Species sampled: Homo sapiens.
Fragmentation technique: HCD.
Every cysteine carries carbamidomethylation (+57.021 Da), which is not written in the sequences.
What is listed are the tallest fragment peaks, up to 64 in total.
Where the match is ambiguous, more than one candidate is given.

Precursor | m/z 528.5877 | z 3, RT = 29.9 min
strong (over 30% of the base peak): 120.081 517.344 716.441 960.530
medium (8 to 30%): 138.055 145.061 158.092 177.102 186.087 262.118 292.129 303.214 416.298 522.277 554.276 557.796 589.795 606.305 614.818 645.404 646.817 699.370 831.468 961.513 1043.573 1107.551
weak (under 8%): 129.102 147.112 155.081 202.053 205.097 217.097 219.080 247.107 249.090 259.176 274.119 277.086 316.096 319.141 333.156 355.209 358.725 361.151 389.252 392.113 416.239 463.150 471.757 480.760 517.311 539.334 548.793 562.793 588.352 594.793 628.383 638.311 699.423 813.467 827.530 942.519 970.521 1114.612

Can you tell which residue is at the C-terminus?
Lysine (K)

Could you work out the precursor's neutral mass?
The calculation (m/z − 1.00728) × 3 returns 1582.741 Da.

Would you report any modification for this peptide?
Yes, this peptide carries oxidation on M6.

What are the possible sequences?
SGFNAM(+15.99)EDAQTLRK (near certain)

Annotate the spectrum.
y1 at 147.112 | y2 at 303.214 | y3 at 416.298 | y4 at 517.344 | y4++ at 259.176 | y5 at 645.404 | y6 at 716.441 | y6++ at 358.725 | y7 at 831.468 | y7++ at 416.239 | y8++ at 480.760 | y9 at 1107.551 | y9++ at 554.276 | y10++ at 589.795 | y11++ at 646.817 | b2 at 145.061 | b3 at 292.129 | y1-H2O at 129.102 | y5-NH3 at 628.383 | y8-H2O++ at 471.757 | y9-CH4SO++ at 522.277 | y10-CH4SO++ at 557.796 | y11-CH4SO++ at 614.818 | b3-H2O at 274.119 | int(NA-CO) at 158.092 | int(GF-CO) at 177.102 | int(NA) at 186.087 | int(GF) at 205.097 | int(AM(+15.99)) at 219.080 | int(M(+15.99)E-CO) at 249.090 | int(FN) at 262.118 | int(M(+15.99)E) at 277.086 | int(GFN) at 319.141 | int(FNA) at 333.156 | int(M(+15.99)ED) at 392.113 | int(AM(+15.99)ED) at 463.150 | imm(F) at 120.081

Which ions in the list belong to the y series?
y1, y2, y3, y4, y5, y6, y7, y8, y9, y10 and y11.

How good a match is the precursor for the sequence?
Compared with the calculated m/z (528.5876), the error amounts to +0.2 ppm.

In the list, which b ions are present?
b2 and b3.

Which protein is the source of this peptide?
Annexin A4 (ANXA4, P09525), residues 12 to 25.